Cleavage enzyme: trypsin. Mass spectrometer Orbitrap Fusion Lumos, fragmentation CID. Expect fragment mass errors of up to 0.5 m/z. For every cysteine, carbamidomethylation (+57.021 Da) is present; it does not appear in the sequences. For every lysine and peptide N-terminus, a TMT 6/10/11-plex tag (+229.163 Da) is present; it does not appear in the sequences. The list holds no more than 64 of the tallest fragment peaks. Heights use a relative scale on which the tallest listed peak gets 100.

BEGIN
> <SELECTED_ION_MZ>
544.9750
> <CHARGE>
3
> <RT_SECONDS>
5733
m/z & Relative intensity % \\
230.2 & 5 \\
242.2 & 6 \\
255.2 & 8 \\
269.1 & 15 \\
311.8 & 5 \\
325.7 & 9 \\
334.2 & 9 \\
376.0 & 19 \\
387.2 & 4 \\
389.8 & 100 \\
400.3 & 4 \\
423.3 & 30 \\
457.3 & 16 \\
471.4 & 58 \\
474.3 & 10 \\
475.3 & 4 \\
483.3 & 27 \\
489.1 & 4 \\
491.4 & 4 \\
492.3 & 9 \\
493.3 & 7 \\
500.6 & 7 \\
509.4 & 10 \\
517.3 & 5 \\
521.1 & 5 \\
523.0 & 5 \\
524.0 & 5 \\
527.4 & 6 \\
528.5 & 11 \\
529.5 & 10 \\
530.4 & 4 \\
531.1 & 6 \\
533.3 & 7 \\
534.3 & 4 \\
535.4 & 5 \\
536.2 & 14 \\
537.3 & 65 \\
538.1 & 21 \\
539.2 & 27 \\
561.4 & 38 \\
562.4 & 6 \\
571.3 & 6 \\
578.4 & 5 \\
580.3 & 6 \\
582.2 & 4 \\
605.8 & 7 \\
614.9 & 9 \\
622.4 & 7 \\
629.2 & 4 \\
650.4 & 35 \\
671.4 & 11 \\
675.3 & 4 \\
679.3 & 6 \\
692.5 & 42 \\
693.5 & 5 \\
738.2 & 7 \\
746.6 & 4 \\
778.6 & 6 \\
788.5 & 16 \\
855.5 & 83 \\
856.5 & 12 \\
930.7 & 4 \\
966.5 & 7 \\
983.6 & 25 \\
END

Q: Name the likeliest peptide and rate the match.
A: LGHIQYMSSIVR, probability 0.99

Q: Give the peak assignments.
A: 269.1 is b3++, 325.7 is b4++, 387.2 is y3, 389.8 is b5++, 400.3 is b2, 457.3 is y4-NH3, 471.4 is b6++, 474.3 is y4, 475.3 is y4 iso1, 483.3 is y8-H2O++, 492.3 is y8++, 509.4 is a3, 537.3 is b3, 539.2 is precursor-H2O+++, 561.4 is y5, 562.4 is y5 iso1, 580.3 is b8++, 614.9 is b9-H2O++, 622.4 is a4, 650.4 is b4, 671.4 is b10-H2O++, 692.5 is y6, 693.5 is y6 iso1, 778.6 is b5, 855.5 is y7, 856.5 is y7 iso1, 966.5 is y8-NH3, 983.6 is y8

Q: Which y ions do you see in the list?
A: y3, y4, y5, y6, y7 and y8.

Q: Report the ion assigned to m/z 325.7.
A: For m/z 325.7, the assignment is b4++: the first 4 residues (LGHI), charge 2+.

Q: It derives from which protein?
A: Neurobeachin-like protein 2 (NBEAL2, Q6ZNJ1), residues 1039 to 1050.

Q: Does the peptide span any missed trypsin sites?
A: No.